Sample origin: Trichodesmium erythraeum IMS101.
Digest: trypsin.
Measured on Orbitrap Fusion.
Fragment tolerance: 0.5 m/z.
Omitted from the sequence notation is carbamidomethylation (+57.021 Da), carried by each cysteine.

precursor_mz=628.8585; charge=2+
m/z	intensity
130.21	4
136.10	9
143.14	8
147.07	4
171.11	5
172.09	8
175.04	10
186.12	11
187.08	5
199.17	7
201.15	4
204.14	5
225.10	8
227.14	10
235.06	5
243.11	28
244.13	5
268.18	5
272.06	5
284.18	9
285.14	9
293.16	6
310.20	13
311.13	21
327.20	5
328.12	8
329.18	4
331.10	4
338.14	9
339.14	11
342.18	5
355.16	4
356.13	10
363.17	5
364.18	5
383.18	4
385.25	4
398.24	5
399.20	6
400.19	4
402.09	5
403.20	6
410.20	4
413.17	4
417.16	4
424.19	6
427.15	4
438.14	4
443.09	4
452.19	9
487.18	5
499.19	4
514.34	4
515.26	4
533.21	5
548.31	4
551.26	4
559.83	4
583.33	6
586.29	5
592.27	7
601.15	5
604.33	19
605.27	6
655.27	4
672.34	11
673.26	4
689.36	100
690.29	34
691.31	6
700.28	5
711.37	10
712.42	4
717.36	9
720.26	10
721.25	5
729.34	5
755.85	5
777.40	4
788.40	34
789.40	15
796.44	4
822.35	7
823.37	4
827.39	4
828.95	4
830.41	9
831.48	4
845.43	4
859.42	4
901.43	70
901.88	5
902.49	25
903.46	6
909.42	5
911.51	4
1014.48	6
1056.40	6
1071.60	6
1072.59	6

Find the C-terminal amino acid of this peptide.
Arginine, symbol R.

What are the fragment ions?
y1 (175.04), y3 (331.10), y6 (592.27), y7 (689.36), y8 (788.40), y9 (901.43), y10 (1014.48), y11 (1071.60), b2 (186.12), b3 (243.11), b4 (356.13), y7-NH3 (672.34), b3-H2O (225.10), b4-H2O (338.14), b4-NH3 (339.14), b5-NH3 (452.19), b6-NH3 (551.26), b10-NH3 (909.42), a4 (328.12), y7-NH3 M+1 (673.26), y7 M+1 (690.29), y8 M+1 (789.40)

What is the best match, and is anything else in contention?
{"ANGIIVPGGFGVR": "very strong"}

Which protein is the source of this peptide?
CTP synthase (pyrG, Q110M9), residues 360 to 372.

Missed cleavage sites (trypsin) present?
None were missed.